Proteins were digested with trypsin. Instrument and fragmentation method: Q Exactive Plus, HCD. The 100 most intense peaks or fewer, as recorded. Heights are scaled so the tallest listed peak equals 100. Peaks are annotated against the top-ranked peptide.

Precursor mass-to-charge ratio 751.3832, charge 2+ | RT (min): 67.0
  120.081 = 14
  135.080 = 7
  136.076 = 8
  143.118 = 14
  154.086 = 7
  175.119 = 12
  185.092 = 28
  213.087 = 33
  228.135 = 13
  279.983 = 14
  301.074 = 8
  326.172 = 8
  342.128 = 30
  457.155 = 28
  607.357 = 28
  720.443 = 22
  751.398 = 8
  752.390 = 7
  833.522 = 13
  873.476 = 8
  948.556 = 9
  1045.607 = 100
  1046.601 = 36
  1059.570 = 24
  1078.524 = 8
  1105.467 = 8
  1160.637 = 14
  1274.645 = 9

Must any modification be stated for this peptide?
None to report.

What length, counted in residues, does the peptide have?
It has 13 residues.

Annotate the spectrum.
y1 = 175.119 | y5 = 607.357 | y6 = 720.443 | y7 = 833.522 | y8 = 948.556 | y9 = 1045.607 | y10 = 1160.637 | b2 = 213.087 | b3 = 342.128 | b4 = 457.155 | a2 = 185.092 | internal PDL = 326.172 | imm F = 120.081

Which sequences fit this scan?
DPEDPDLIFTALR (confidence 90%)

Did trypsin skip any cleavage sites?
Zero.